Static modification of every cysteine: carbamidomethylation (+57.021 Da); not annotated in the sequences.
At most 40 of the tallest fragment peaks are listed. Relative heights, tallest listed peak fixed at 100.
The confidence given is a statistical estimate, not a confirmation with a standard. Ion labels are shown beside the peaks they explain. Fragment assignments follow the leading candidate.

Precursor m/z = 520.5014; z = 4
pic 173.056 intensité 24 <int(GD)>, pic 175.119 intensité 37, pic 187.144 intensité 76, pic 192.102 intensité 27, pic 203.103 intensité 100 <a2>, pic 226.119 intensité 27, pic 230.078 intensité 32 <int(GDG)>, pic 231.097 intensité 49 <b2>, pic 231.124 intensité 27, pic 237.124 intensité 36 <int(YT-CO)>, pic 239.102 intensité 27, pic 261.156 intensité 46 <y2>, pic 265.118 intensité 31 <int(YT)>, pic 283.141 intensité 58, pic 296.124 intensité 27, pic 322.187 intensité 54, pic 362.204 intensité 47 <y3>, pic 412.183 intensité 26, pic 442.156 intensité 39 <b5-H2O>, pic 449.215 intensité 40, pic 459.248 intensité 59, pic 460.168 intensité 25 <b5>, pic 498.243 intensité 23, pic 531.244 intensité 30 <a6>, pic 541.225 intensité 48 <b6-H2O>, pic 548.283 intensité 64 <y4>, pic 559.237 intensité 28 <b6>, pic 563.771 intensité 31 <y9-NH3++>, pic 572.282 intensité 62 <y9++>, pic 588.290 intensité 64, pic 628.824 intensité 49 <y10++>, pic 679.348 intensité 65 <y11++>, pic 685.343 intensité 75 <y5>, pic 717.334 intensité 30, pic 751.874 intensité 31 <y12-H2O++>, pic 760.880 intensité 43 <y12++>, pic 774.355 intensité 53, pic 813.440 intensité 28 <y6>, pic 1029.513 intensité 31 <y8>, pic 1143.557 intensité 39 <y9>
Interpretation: TEGDGVYTLNSEKHWTNK, very high
Formula: C90H135N25O32
Error: +2.9 ppm
Neutral mass: 2077.976 Da
Residues the ladder does not order: T1-E2, G3-G5, S11-E12, N17-K18

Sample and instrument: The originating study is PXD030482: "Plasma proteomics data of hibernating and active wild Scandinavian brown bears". Sampled organism(s): Ursus arctos arctos. The sample: material: blood plasma (EDTA); extract: 50K MWCO filter permeate. Protease: trypsin. Instrument: Q Exactive HF (fragmentation by HCD).